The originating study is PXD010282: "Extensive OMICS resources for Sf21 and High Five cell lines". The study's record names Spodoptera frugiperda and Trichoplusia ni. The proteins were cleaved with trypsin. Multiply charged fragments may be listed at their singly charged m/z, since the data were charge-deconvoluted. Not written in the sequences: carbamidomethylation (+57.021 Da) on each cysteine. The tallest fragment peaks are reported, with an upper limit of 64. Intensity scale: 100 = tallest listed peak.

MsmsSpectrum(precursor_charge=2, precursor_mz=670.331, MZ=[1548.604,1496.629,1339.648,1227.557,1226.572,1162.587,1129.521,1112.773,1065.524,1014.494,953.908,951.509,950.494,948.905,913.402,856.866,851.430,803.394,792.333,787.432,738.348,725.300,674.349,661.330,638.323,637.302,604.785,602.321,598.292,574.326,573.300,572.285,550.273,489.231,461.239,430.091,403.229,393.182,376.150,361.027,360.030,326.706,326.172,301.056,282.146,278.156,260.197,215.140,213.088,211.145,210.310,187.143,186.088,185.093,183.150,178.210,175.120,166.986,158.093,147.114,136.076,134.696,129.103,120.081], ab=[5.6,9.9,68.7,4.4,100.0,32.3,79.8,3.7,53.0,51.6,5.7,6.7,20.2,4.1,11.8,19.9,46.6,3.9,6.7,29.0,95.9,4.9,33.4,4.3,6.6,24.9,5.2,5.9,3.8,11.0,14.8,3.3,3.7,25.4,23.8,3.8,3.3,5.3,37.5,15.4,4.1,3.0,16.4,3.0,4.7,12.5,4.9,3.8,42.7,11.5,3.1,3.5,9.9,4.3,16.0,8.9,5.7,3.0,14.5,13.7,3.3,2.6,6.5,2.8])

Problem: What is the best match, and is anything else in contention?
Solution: LPDYLTSM[Oxidation]VER - 99%

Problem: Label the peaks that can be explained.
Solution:
136.076  imm. Y
158.093  y1-NH3
175.120  y1
183.150  a2
185.093  internal-PD-CO
187.143  internal-LT-CO
211.145  b2
213.088  internal-PD
215.140  internal-LT
326.172  b3
376.150  internal-PDY
403.229  y3
461.239  a4
489.231  b4
550.273  y4
573.300  y5-CH4SO
574.326  a5
602.321  b5
604.785  y10-H2O 2+
637.302  y5
661.330  precursor-H2O 2+
674.349  y6-CH4SO
738.348  y6
787.432  y7-CH4SO
851.430  y7
950.494  y8-CH4SO
1014.494  y8
1065.524  y9-CH4SO
1129.521  y9
1226.572  y10

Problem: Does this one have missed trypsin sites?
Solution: None were missed.